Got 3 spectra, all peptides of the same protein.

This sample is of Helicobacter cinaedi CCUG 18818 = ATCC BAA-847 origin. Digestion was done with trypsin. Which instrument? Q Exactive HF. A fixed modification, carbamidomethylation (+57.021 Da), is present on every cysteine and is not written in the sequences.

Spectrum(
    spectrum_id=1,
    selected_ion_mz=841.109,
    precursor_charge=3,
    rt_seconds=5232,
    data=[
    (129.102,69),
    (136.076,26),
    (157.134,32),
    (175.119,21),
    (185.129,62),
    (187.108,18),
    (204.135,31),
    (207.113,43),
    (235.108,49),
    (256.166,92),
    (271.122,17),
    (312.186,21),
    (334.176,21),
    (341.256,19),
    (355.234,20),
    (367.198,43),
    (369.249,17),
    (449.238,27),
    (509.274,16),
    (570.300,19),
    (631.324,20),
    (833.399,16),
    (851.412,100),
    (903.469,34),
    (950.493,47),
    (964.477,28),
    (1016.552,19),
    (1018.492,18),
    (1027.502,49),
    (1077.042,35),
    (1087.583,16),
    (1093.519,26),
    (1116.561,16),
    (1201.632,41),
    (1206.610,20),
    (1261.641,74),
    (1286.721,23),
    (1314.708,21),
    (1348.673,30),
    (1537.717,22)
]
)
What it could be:
1. IAALVSSTLKESDIEICEIHHR (99%)
Ion assignments: 256.166: b3, 185.129: b2, 1027.502: y17²⁺, 1077.042: y18²⁺, 157.134: a2, 964.477: y7, 449.238: y3, 1093.519: y8, 1537.717: y12, 175.119: y1, 1206.610: y9, 355.234: AALV internal, 341.256: a4, 1018.492: y17-H2O²⁺, 369.249: b4, 833.399: y13²⁺
Likely interfering peptide: AYVSPDVVGGEVAGAYK (2+, m/z 841.43): 235.108: b2, 334.176: b3, 509.274: y5, 950.493: y10, 1261.641: y13, 1348.673: y14

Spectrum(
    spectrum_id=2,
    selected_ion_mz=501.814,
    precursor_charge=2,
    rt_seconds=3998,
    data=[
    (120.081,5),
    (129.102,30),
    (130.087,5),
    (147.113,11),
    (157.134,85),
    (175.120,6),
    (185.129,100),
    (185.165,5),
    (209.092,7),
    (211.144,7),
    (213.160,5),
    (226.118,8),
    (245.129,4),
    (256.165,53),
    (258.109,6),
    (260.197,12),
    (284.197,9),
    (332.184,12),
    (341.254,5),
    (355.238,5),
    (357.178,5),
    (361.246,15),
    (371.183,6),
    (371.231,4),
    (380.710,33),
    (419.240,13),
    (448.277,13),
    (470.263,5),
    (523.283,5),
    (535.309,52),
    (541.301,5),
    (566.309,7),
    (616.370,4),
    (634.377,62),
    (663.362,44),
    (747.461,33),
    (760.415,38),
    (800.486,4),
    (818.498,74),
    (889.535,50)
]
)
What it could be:
1. IAALVSSTLK (99%)
Ion assignments: 185.129: b2, 157.134: a2, 818.498: y8, 634.377: y6, 256.165: b3, 535.309: y5, 889.535: y9, 747.461: y7, 129.102: y1-H2O, 361.246: y3, 448.277: y4, 260.197: y2, 147.113: y1, 284.197: ALV internal, 130.087: y1-NH3, 185.165: LV-CO internal, 213.160: LV internal, 616.370: y6-H2O, 371.231: ALVS internal, 800.486: y8-H2O

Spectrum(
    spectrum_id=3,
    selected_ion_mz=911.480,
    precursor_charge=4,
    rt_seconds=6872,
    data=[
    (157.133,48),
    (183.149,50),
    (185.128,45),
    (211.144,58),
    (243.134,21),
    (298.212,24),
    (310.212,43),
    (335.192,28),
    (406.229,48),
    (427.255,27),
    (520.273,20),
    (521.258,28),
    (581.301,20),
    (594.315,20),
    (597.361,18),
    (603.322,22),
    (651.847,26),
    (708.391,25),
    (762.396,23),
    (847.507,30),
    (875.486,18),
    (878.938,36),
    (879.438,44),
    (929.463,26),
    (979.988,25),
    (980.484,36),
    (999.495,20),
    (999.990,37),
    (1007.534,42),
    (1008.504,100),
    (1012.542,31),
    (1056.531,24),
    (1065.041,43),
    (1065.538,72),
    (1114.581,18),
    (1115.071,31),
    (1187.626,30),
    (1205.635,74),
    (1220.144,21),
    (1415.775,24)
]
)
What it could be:
1. ALLEVALHCPTPLVIGTTGLDDDTKHLLENASTK (99%)
Ion assignments: 1008.504: y19²⁺, 1205.635: b11, 1065.538: y20²⁺+i, 211.144: PL internal, 183.149: PL-CO internal, 157.133: a2, 406.229: y4, 185.128: b2, 879.438: y16²⁺+i, 310.212: PLV internal, 1065.041: y20²⁺, 1007.534: b9, 999.990: y19-NH3²⁺, 980.484: y18²⁺+i, 878.938: y16²⁺, 1012.542: y9, 847.507: b8, 1187.626: b11-H2O, 335.192: y3, 427.255: b4, 929.463: y17²⁺, 651.847: b12²⁺, 708.391: b13²⁺, 979.988: y18²⁺, 1415.775: b13, 1056.531: y20-NH3²⁺, 298.212: b3, 762.396: y7, 603.322: b11²⁺, 243.134: LE internal, 520.273: y5, 594.315: b11-H2O²⁺, 999.495: y19-H2O²⁺, 875.486: y8, 597.361: b6, 1114.581: y21²⁺

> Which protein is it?
4-hydroxy-tetrahydrodipicolinate reductase (dapB, A0AAI8MNQ4).

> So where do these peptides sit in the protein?
ALLEVALHCPTPLVIGTTGLDDDTKHLLENASTK (73-106), IAALVSSTLK (125-134), IAALVSSTLKESDIEICEIHHR (125-146).

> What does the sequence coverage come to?
covered=56; length=255 residues; coverage=22%